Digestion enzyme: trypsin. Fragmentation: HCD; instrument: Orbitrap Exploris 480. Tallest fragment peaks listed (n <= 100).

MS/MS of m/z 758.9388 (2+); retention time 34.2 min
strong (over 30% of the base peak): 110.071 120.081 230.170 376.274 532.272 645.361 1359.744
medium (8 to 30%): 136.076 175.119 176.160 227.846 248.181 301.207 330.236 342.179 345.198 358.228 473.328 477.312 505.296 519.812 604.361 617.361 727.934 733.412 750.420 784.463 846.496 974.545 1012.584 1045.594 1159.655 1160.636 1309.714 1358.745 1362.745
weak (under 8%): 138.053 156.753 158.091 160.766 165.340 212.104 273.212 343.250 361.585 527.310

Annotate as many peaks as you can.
{"y1+ +R": 175.119, "y7+": 784.463, "y9+ +VE": 1012.584, "y10+ +F": 1159.655, "b1+ +(tmt)-Q": 358.228, "b2+ +F": 505.296, "b3+ +V": 604.361, "b4+ +E": 733.412, "b5+ +I": 846.496, "b6+ +Q": 974.545, "b7+ +A": 1045.594, "y1-NH3+": 158.091, "y3-NH3+": 342.179, "a1+": 330.236, "a2+": 477.312, "precursor-NH3++": 750.420, "immonium F": 120.081, "tag ion": 230.170}

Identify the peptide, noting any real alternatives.
(tmt)-QFVEIQALPSR [secure]

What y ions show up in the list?
y1, y7, y9 and y10.